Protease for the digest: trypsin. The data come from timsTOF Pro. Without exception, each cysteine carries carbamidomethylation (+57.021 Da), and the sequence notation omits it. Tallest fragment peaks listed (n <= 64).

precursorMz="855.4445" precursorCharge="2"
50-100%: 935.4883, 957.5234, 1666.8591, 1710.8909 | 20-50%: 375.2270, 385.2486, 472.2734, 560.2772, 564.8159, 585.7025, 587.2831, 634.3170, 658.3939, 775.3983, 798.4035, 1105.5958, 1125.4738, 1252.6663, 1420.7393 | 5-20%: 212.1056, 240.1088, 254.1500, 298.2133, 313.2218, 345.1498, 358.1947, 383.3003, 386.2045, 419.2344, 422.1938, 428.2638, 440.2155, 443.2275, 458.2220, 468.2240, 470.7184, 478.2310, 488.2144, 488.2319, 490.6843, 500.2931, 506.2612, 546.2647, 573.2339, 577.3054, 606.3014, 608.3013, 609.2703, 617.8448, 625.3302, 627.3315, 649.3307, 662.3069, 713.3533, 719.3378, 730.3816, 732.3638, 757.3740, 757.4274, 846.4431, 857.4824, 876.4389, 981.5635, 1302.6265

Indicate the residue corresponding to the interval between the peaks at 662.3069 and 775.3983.
The spacing comes out at 113.0914. That corresponds to leucine or isoleucine (L/I), residue mass 113.0841.

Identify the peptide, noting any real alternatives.
1. VAGTEFGITSLQMDIK (0.99)

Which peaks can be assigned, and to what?
358.19 = y3-NH3, 375.23 = y3, 440.22 = b5-H2O, 458.22 = b5, 488.21 = internal-LQMD, 506.26 = y4, 587.28 = b6-H2O, 634.32 = y5, 662.31 = b7, 730.38 = y6-NH3, 757.37 = b8-H2O, 775.40 = b8, 846.44 = precursor-H2O++, 876.44 = b9, 935.49 = y8, 1105.60 = y10, 1252.67 = y11

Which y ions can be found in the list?
y3, y4, y5, y8, y10 and y11.

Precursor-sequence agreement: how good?
Computed m/z 855.4426, giving +2.3 ppm error.